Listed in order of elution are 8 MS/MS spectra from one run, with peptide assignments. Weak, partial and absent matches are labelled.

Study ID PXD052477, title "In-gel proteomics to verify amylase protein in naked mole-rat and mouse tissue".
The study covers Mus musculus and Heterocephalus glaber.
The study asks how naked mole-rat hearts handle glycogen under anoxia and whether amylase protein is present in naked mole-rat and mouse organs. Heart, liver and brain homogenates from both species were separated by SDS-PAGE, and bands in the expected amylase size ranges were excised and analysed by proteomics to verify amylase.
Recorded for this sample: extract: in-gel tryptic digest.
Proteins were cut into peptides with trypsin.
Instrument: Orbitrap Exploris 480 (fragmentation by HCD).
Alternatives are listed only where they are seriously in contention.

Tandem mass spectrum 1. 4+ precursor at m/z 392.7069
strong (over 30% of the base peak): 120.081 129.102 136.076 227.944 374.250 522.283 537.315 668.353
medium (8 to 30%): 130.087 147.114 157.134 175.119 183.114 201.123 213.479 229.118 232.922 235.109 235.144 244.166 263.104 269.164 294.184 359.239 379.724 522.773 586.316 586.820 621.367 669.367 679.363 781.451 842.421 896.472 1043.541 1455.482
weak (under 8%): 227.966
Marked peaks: 175.119 y1 +R, 374.250 y3 +AK, 537.315 y4 +Y, 269.164 y4++, 668.353 y5 +M, 781.451 y6 +L, 896.472 y7 +D, 1043.541 y8 +F, 229.118 b2 +LD, 522.283 b4 +HR, 201.123 a2, 235.109 internal YA, 263.104 internal FD, 120.081 F immonium, 136.076 Y immonium
Best match: LDHRFDLMYAKR at M+3
Match confidence: 0.90
Formula: C70H109N21O18S

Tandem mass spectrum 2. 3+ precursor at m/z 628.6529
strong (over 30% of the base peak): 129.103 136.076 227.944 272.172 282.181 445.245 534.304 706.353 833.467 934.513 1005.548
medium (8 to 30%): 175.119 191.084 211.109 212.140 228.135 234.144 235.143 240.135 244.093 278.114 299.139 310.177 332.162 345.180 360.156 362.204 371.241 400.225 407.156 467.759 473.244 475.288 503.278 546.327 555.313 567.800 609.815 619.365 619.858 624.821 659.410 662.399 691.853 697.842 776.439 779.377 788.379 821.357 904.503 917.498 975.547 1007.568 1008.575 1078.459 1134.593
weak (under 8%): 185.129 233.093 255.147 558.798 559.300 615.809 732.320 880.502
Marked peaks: no assignments
Best match: none found

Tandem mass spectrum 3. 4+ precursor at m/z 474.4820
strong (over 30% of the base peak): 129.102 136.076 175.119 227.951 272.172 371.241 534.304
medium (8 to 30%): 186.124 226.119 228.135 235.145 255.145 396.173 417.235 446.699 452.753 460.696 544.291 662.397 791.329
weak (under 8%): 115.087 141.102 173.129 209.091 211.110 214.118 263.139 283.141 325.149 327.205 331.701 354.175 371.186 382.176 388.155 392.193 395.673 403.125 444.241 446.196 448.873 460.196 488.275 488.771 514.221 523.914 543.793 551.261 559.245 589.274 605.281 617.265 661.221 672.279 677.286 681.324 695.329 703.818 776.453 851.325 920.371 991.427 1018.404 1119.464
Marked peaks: no assignments
Best match: not identified

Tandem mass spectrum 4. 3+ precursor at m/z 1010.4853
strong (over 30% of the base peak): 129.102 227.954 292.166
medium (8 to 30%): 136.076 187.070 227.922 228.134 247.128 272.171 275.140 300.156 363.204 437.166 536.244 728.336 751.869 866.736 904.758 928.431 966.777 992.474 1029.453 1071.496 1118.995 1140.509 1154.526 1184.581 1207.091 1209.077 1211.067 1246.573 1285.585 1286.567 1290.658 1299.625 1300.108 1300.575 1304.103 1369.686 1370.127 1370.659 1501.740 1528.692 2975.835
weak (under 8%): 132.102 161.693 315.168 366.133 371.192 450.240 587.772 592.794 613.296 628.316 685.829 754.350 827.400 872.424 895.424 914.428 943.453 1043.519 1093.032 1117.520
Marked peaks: 132.102 y1 +I, 247.128 y2 +D, 1501.740 y14, 872.424 y16++ +LE, 292.166 b2 +YK, 363.204 b3 +A, 450.240 b4 +S, 613.296 b5 +Y, 728.336 b6 +D, 827.400 b7 +V, 914.428 b8 +S, 1029.453 b9 +D, 1285.585 b12 +AGQ, 300.156 y3-H2O, 1093.032 y21-NH3++, 275.140 b2-NH3, 366.133 internal SYD, 371.192 internal QLE, 437.166 internal ASYD, 136.076 Y immonium
Best match: YKASYDVSDAGQLEPVHQHGTQGELADI at M+1
Match confidence: 0.65
Other candidates: YKASYDVSDAGQ(deam)LEPVHQHGTQGELADI (0.25)
Either deamidation, or the instrument picked a heavier isotope.

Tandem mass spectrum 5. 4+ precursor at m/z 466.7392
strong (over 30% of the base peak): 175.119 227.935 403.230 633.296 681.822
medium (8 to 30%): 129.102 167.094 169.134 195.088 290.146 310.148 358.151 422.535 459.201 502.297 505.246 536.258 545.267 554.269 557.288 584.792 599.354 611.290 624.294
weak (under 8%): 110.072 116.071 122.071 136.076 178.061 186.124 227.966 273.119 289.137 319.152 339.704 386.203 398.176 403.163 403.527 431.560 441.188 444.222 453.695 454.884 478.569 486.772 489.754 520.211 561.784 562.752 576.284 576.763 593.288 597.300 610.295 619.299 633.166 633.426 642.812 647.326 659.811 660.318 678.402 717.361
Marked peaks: 175.119 y1 +R, 290.146 y2 +D, 403.230 y3 +L, 502.297 y4 +V, 599.354 y5 +P, 489.754 y8++ +IID(ca), 554.269 y9++ +E, 431.560 y11+++ +GK, 557.288 y14+++ +YTI, 195.088 b2 +GH, 358.151 b3 +Y, 459.201 b4 +T, 633.296 b11++, 422.535 b11+++, 681.822 b12++ +P, 454.884 b12+++, 273.119 y2-NH3, 386.203 y3-NH3, 545.267 y9-H2O++, 441.188 b4-H2O, 611.290 b6-H2O, 624.294 b11-H2O++, 167.094 a2, 186.124 internal GK, 110.072 H immonium, 136.076 Y immonium
Best match: GHYTIGKEIIDPVLDR with a calcium ion in place of two protons (+37.947 Da); the site is not settled
Match confidence: 0.90

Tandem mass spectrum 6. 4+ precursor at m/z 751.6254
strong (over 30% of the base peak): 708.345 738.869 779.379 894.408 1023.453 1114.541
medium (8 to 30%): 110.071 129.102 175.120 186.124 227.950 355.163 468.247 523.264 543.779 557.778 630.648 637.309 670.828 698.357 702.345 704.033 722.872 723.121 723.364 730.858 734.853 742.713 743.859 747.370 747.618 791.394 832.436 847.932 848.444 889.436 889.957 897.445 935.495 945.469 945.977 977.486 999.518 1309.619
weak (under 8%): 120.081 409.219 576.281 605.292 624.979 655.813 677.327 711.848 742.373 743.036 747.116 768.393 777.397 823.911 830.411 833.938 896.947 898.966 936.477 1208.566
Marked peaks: 175.120 y1 +R, 409.219 y3 +YA, 523.264 y4 +N, 637.309 y5 +N, 708.345 y6 +A, 779.379 y7 +A, 894.408 y8 +D, 1023.453 y9 +E, 576.281 y10++ +K, 1208.566 y11 +G, 1309.619 y12 +T, 711.848 y13++ +I, 768.393 y14++ +L, 832.436 y15++ +Q, 896.947 y16++ +E, 945.469 y17++ +P, 630.648 y17+++, 722.872 y25++++, 830.411 b7, 977.486 b8 +F, 1114.541 b9 +H, 557.778 b9++, 670.828 b11++ +PE, 734.853 b12++ +Q, 791.394 b13++ +L, 847.932 b14++ +I, 704.033 b18+++, 742.373 b19+++ +D, 823.911 y15-NH3++, 936.477 y17-H2O++, 889.957 b15-NH3++, 747.116 prec-H2O++++, 747.370 prec-NH3++++, 186.124 internal GK, 355.163 internal PEQ, 468.247 internal PEQL, 110.071 H immonium, 120.081 F immonium, 723.121 y25++++ M+1, 742.713 b19+++ M+1, 747.618 prec-NH3++++ M+1, 897.445 y16++ M+1, 945.977 y17++ M+1
Best match: N(deam)GPYRQLFHPEQLITGKEDAANNYAR
Match confidence: 0.80
Other candidates: NGPYRQ(deam)LFHPEQLITGKEDAANNYAR (0.10)
The peaks do not settle the modification site.

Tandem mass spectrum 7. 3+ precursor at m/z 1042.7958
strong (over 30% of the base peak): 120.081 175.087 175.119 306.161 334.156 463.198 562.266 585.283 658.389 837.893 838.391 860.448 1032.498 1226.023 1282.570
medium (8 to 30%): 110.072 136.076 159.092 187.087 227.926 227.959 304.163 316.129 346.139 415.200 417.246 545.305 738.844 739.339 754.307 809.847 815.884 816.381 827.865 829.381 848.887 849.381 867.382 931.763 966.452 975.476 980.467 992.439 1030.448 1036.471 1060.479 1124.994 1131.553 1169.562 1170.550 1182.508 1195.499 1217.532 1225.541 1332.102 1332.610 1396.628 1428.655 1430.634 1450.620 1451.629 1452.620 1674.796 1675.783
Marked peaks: 175.119 y1 +R, 304.163 y2 +E, 417.246 y3 +L, 545.305 y4 +Q, 658.389 y5 +L, 860.448 y7 +SD, 975.476 y8 +D, 1032.498 y9 +G, 1169.562 y10 +H, 585.283 y10++, 1332.610 y11 +Y, 738.844 y13++ +GS, 837.893 y15++ +PT, 980.467 y18++ +GID, 334.156 b2 +FW, 463.198 b3 +E, 562.266 b4 +V, 1452.620 b12, 829.381 y15-NH3++, 306.161 a2, 316.129 internal WE, 415.200 internal WEV, 110.072 H immonium, 120.081 F immonium, 136.076 Y immonium, 159.092 W immonium, 739.339 y13++ M+1, 838.391 y15++ M+1
Best match: FWEVISDEHGIDPTGSYHGDSDLQLER + an aluminium ion in place of three protons (+23.958 Da) (site open)
Match confidence: 0.90

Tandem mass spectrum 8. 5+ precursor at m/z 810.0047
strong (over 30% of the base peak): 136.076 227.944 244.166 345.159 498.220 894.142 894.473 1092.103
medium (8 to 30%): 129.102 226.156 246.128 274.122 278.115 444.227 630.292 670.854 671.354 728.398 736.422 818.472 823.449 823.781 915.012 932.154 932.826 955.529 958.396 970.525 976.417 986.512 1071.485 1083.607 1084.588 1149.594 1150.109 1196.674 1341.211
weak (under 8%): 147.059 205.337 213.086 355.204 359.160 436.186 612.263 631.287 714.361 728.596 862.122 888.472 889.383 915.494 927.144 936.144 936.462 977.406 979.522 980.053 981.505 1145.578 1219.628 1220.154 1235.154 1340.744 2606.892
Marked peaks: 244.166 y2 +PK, 818.472 y8, 955.529 y9 +H, 1083.607 y10 +Q, 1196.674 y11 +L, 736.422 y13++ +FK, 915.012 y16++ +LED, 979.522 y17++ +E, 1092.103 y19++ +PK, 728.398 y19+++, 1149.594 y20++ +D, 823.449 y22+++ +GI, 894.142 y24+++ +PD, 932.154 y25+++ +N, 986.512 y26+++ +Y, 274.122 b2 +C(pam)V, 345.159 b3 +A, 444.227 b4 +V, 630.292 b6 +GE, 889.383 b9 +SDG, 976.417 b10 +S, 129.102 y1-H2O, 226.156 y2-H2O, 970.525 y17-H2O++, 958.396 b10-H2O, 1071.485 b11-H2O, 147.059 a1, 246.128 a2, 213.086 internal PD, 278.115 internal YN, 498.220 internal PDGID, 136.076 Y immonium, 823.781 y22+++ M+1, 894.473 y24+++ M+1
Best match: C(pam)VAVGESDGSIYNPDGIDPKELEDFKLQHGSILGFPK
Match confidence: 0.75
Other candidates: something else (0.25)